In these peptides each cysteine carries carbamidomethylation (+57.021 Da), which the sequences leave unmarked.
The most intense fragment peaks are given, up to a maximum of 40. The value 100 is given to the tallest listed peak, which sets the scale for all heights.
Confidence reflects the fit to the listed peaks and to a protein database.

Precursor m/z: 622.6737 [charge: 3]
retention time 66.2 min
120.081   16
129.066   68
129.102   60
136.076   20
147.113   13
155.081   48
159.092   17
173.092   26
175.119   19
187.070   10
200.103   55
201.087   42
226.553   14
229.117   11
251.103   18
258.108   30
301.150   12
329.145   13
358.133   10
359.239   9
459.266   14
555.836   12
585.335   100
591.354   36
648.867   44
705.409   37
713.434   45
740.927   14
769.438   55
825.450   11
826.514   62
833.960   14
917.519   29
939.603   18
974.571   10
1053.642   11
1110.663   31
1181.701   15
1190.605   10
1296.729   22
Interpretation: GAAEGALDAGNILKPELAR, 99%
Modified residues: none
Elemental formula: C80H136N24O27
Theoretical neutral mass: 1865.0007 Da
Bond coverage: 15 of 18
Protein's organism: Fervidobacterium pennivorans
Termini: one end was not made by the enzyme
Order not fixed by the main ion series: G1-A2, P15-E16, L17-A18
Annotated peaks:
175.119,y1
359.239,y3
585.335,y5
713.434,y6
826.514,y7
939.603,y8
1053.642,y9
1110.663,y10
555.836,y10²⁺
1181.701,y11
591.354,y11²⁺
1296.729,y12
648.867,y12²⁺
705.409,y13²⁺
740.927,y14²⁺
769.438,y15²⁺
833.960,y16²⁺
129.066,b2
200.103,b3
329.145,b4
825.450,y16-NH3²⁺
301.150,a4
173.092,int. AE-CO
187.070,int. EG
201.087,int. AE
229.117,int. LD
258.108,int. AEG
358.133,int. DAGN

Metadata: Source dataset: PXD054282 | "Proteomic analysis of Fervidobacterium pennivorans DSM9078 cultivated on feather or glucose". The sample under study is from Fervidobacterium pennivorans DSM 9078. Conditions of this sample: strain: DSM 9078; genome: CP003260. Protein digestion was performed with trypsin. Mass spectrometer: Orbitrap Exploris 480.